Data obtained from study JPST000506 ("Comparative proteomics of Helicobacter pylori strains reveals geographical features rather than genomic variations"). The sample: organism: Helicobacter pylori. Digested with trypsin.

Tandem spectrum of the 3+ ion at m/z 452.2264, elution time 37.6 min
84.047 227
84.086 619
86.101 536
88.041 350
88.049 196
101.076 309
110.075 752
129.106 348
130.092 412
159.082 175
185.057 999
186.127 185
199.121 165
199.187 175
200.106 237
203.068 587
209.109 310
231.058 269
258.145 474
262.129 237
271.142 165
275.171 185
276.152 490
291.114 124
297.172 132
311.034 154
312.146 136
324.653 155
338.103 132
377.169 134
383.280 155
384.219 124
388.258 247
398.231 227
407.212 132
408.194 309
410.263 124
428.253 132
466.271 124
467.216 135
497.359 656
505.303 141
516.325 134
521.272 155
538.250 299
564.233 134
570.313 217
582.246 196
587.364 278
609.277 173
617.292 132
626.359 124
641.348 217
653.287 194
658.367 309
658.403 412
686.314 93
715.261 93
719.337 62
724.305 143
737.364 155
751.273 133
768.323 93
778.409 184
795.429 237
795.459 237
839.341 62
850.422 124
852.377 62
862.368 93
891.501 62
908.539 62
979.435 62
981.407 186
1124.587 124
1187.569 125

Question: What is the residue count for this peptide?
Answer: A total of 12 residues.

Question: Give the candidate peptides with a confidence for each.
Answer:
- DDDTLHAAQLQK: 0.99

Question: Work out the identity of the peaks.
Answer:
- 275.171: y2
- 388.258: y3
- 516.325: y4
- 587.364: y5
- 658.403: y6
- 795.459: y7
- 398.231: y7²⁺
- 908.539: y8
- 505.303: y9²⁺
- 1124.587: y10
- 231.058: b2
- 768.323: b7
- 839.341: b8
- 258.145: y2-NH3
- 570.313: y5-NH3
- 778.409: y7-NH3
- 891.501: y8-NH3
- 88.041: a1
- 203.068: a2
- 110.075: H immonium

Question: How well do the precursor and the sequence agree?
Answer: Calc. m/z 452.2248, error +3.6 ppm.

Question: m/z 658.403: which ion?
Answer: Peak at m/z 658.403, assigned y6: the last 6 residues (AAQLQK), charge 1+.

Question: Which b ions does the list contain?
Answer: b2, b7 and b8.